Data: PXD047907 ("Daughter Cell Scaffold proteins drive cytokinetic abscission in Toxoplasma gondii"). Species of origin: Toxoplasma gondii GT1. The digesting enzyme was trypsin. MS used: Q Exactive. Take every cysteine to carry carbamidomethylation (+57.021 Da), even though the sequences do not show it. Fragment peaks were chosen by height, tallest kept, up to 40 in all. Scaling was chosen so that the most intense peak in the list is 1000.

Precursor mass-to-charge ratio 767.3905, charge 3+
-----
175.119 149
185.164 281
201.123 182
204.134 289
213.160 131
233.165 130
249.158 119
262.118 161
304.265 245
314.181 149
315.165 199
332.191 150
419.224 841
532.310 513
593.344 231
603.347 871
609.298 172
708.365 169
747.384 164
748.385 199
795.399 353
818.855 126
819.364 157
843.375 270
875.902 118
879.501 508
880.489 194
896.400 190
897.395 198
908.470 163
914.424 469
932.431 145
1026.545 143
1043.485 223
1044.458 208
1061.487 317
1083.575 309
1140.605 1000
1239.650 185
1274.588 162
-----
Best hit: IVDTNGAGDAFVGGFLYALSQGK [99%]
Theoretical neutral mass: 2299.1485 Da | Mass error: +0.5 ppm | Intensity explained: 76% | Cleavages seen: 13 of 22 | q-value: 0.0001 | Precursor neutral mass: 2299.150 Da | Residues the ladder does not order: I1-V2, D3-D9, L16-Y17, G22-K23
Interpreted peaks:
-----
175.119 149 = ?
185.164 281 = a2
201.123 182 = int. LS
204.134 289 = y2
213.160 131 = b2
233.165 130 = ?
249.158 119 = ?
262.118 161 = int. GGF
304.265 245 = ?
314.181 149 = y3-H2O
315.165 199 = y3-NH3
332.191 150 = y3
419.224 841 = y4
532.310 513 = y5
593.344 231 = ?
603.347 871 = y6
609.298 172 = ?
708.365 169 = ?
747.384 164 = ?
748.385 199 = y7-H2O
795.399 353 = ?
818.855 126 = ?
819.364 157 = ?
843.375 270 = b9
875.902 118 = ?
879.501 508 = y8
880.489 194 = ?
896.400 190 = b10-H2O
897.395 198 = b10-NH3
908.470 163 = ?
914.424 469 = b10
932.431 145 = ?
1026.545 143 = y9
1043.485 223 = b11-H2O
1044.458 208 = b11-NH3
1061.487 317 = b11
1083.575 309 = y10
1140.605 1000 = y11
1239.650 185 = y12
1274.588 162 = b14
-----